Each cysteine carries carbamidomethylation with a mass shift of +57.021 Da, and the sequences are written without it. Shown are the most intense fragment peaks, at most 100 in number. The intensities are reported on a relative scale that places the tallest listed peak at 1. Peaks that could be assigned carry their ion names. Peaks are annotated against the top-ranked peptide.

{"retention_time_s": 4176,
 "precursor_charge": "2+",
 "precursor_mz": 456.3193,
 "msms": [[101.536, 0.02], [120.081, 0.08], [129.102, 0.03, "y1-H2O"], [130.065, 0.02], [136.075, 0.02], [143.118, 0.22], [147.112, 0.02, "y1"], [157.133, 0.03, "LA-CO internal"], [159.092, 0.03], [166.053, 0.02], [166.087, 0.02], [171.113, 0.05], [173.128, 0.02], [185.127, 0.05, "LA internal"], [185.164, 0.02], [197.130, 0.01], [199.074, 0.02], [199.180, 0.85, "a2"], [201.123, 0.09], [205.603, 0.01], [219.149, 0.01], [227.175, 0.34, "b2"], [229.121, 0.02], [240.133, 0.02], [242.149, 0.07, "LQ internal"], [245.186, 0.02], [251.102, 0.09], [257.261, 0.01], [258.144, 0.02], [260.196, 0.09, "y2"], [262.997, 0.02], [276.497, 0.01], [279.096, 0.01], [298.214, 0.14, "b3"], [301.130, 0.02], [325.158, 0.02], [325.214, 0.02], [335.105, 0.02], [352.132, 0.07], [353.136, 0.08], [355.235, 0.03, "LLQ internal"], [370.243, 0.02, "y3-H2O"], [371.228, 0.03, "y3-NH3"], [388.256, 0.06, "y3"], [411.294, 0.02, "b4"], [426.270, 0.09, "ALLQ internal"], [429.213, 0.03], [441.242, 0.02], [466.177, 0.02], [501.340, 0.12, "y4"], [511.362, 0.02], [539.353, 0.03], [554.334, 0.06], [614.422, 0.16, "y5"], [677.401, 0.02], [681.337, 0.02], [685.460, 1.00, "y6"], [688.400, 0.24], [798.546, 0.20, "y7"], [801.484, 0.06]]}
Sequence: LLALLQLK, probability 0.99
Modifications: none | Theoretical neutral mass: 910.6215 Da | Mass error: +2.7 ppm | Explained intensity: 68% | Backbone bonds with an ion: 7 of 7 | Source protein: Complement C3 (C3, P01024) | Location: 1237-1244 | Precursor neutral mass: 910.624 Da

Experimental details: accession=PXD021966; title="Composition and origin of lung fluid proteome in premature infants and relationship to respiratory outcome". The analysed material came from Homo sapiens. The sample: material: tracheal aspirate; clinical group: intubated premature infant with lung injury. The proteins had been digested by trypsin. These are HCD spectra acquired on Q Exactive.